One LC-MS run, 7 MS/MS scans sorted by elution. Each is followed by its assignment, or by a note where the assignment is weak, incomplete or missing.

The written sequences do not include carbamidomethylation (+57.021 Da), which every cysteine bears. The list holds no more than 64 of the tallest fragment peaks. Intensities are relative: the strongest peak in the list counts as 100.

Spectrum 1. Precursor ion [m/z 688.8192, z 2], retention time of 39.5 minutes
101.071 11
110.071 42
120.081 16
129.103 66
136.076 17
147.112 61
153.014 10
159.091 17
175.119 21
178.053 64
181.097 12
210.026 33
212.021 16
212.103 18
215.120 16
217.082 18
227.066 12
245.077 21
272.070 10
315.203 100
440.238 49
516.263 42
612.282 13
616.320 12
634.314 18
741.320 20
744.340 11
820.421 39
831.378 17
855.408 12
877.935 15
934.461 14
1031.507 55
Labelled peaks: y1-H2O (129.103); y1 (147.112); imm. W (159.091); internal PN (212.103); a2 (217.082); b2-H2O (227.066); b2 (245.077); y3 (315.203); y9++ (516.263); y5 (634.314); y7 (820.421); y8 (934.461); y9 (1031.507)
ID: EDTPNSVW(kyn)EPAK
Estimated confidence: 0.90

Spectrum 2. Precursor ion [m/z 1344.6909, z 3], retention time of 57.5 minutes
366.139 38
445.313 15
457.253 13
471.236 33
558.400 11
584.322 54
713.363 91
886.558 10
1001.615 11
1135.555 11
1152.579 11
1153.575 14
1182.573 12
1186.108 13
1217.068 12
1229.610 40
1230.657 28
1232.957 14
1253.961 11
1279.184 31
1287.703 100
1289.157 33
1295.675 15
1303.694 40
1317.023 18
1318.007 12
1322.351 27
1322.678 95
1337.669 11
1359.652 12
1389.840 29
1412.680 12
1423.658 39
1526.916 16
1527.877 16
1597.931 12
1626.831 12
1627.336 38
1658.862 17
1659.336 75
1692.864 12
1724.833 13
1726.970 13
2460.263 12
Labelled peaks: y4 (445.313); b4 (471.236); y5 (558.400); b5 (584.322); b6 (713.363); y9 (886.558); y24++ (1303.694); parent-CH4SO+++ (1322.351); parent-CH4SO+++ 13C (1322.678); parent-H2O+++ (1337.669); y13 (1389.840); b12 (1423.658); y14 (1526.916); y15 (1597.931); y30++ (1658.862)
ID: SFVHLEPM(ox)SHELPCGHTQTVQAHYILNGGTLLGLKK picked at isotope +3
Estimated confidence: 0.85

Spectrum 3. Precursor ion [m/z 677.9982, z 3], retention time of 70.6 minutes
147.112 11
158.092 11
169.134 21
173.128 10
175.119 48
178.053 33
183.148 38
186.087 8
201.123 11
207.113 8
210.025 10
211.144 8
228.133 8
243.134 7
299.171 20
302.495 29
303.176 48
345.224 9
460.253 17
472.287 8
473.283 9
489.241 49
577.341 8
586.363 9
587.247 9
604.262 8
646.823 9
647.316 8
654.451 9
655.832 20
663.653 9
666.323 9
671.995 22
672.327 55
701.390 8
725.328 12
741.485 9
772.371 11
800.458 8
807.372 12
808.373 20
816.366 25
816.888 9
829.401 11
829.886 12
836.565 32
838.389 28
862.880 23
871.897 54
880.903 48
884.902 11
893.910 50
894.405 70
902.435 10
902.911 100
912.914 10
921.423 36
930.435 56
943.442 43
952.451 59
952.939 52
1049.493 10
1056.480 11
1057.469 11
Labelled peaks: none
ID: no reliable match

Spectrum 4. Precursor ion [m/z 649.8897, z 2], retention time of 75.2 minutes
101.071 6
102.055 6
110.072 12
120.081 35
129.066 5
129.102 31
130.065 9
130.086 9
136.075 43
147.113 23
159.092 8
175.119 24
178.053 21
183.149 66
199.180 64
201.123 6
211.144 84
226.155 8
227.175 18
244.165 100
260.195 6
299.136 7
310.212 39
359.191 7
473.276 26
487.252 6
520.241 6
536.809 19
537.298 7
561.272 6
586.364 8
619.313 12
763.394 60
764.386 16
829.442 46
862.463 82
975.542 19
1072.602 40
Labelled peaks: imm. Q (101.071); y1-H2O (129.102); y1-NH3 (130.086); imm. Y (136.075); y1 (147.113); internal IP-CO (183.149); a2 (199.180); internal IP (211.144); y2-H2O (226.155); b2 (227.175); y2 (244.165); internal PLV (310.212); y3 (359.191); internal PLVY (473.276); y4 (487.252); internal YIQD (520.241); y9++ (536.809); y6 (763.394); y7 (862.463); y8 (975.542); y9 (1072.602)
ID: LIPLVYIQDPK
Estimated confidence: 0.99

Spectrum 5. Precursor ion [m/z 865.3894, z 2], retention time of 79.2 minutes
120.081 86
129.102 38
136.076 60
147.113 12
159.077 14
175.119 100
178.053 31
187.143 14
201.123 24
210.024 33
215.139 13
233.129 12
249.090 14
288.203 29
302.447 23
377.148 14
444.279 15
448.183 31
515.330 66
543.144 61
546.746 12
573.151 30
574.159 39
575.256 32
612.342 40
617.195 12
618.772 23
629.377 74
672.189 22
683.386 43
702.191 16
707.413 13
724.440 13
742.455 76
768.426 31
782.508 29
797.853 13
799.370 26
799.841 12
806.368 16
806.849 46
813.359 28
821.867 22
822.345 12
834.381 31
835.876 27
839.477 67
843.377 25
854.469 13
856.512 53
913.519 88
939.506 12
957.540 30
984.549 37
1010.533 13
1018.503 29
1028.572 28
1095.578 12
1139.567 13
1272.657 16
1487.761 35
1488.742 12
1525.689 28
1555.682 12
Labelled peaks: imm. F (120.081); y1 (175.119); y2 (288.203); y5 (515.330); b5 (573.151); y6-NH3 (612.342); y6 (629.377); b6 (702.191); y7 (742.455); y8-NH3 (839.477); y8 (856.512); y9 (957.540); y10 (1028.572); y14 (1525.689); b15 (1555.682)
ID: GFSLDEATNLNGGLLR plus an iron(III) ion in place of three protons (+52.911 Da), site not determined
Estimated confidence: 0.90

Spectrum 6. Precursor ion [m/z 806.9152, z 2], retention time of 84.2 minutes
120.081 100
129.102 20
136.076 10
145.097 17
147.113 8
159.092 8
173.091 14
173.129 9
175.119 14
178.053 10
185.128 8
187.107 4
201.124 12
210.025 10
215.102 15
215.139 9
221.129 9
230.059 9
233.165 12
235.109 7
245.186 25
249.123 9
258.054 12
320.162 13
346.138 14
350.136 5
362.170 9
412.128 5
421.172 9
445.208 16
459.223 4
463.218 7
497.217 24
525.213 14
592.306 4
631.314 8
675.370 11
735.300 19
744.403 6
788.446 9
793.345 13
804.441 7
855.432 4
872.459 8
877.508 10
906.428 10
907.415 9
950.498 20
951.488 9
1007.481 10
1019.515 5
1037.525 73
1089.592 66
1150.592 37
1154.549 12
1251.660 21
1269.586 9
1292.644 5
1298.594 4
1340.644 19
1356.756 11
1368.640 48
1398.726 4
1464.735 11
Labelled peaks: imm. F (120.081); internal LS-CO (173.129); internal AL (185.128); a2 (187.107); internal LS (201.124); b2 (215.102); internal TL (215.139); internal FT-CO (221.129); y2 (245.186); internal FT (249.123); b3 (362.170); b4-H2O (445.208); b4 (463.218); y8 (950.498); y9-H2O (1019.515); y9 (1037.525); y11 (1251.660); a12 (1340.644); b12 (1368.640); y12 (1398.726)
ID: VDFTLSSERDFALL
Estimated confidence: 0.90

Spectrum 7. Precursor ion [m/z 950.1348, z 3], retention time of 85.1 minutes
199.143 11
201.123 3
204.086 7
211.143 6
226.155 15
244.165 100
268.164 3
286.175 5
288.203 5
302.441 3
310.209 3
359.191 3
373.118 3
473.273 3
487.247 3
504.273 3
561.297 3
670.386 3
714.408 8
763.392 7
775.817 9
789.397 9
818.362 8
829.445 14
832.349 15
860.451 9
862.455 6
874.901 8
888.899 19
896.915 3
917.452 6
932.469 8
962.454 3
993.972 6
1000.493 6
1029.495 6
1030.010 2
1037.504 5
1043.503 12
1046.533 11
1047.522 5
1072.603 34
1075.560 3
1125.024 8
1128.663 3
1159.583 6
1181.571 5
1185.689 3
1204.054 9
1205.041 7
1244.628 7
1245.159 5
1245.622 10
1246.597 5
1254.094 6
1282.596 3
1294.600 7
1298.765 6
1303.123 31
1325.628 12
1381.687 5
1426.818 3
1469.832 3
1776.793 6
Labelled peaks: b2 (199.143); internal PL (211.143); y2-H2O (226.155); y2 (244.165); b3-H2O (268.164); b3 (286.175); internal PLV (310.209); y3 (359.191); internal PLVY (473.273); y4 (487.247); y12++ (714.408); y6 (763.392); b13++ (775.817); b14++ (832.349); y7 (862.455); b15++ (888.899); b17++ (993.972); b18++ (1043.503); y9 (1072.603); b19++ (1125.024); b20++ (1181.571); y10 (1185.689); b21++ (1245.622); b22-NH3++ (1294.600); y11 (1298.765); b22++ (1303.123); y22++ (1325.628); b15 (1776.793)
ID: VVSMDENFHPLNELIPLVYIQDPK with a calcium ion in place of two protons (+37.947 Da); the site is not settled
Estimated confidence: 0.90

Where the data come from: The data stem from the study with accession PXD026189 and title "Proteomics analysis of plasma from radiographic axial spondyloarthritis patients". The sample derives from Homo sapiens. Plasma depleted of six abundant proteins (Hu6 affinity cartridge), short SDS-PAGE migration, single band excised, trypsin digestion, label-free LC-MS/MS on Q Exactive HF. Sample conditions: material: depleted plasma; time: baseline; treatment: none (pre-treatment); clinical group: axial spondyloarthritis, non-responder. Protease: trypsin. These spectra were measured on Q Exactive HF.